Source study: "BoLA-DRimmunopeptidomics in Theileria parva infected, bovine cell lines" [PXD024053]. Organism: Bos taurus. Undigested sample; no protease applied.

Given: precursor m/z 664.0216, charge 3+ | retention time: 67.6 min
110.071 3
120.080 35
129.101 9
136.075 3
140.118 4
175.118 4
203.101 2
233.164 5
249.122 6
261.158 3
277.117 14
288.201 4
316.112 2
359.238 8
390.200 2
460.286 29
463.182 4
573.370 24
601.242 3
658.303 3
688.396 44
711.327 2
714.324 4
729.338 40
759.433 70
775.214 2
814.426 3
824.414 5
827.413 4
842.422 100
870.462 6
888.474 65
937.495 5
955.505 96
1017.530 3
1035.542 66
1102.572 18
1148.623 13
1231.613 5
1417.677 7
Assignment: KPEDSTALLFEADITALR
Assignment confidence: almost certain
Lower-ranked matches: n/a
Molecular formula: C88H144N22O30
Calculated monoisotopic mass: 1989.0419 Da
Precursor error: +0.6 ppm
Intensity explained: 96%
Bond coverage: 12 of 17
From protein: Nuclear receptor coactivator 4 (NCOA4, A0A3Q1M777)
Protein's organism: Bos taurus
Measured neutral mass: 1989.043 Da
Ion assignments: y1 = 175.118, y2 = 288.201, y3 = 359.238, y4 = 460.286, y5 = 573.370, y6 = 688.396, y7 = 759.433, y8 = 888.474, y9 = 1035.542, y10 = 1148.623, b6 = 658.303, b7 = 729.338, b8 = 842.422, b9 = 955.505, b10 = 1102.572, b11 = 1231.613, b13 = 1417.677, y8-H2O = 870.462, y9-H2O = 1017.530, b7-H2O = 711.327, b8-H2O = 824.414, b9-H2O = 937.495, a8 = 814.426, int. LF-CO = 233.164, int. FE-CO = 249.122, int. LF = 261.158, int. FE = 277.117, int. EAD = 316.112, int. LFE = 390.200, int. FEAD = 463.182, int. PEDSTA = 601.242, Imm-F = 120.080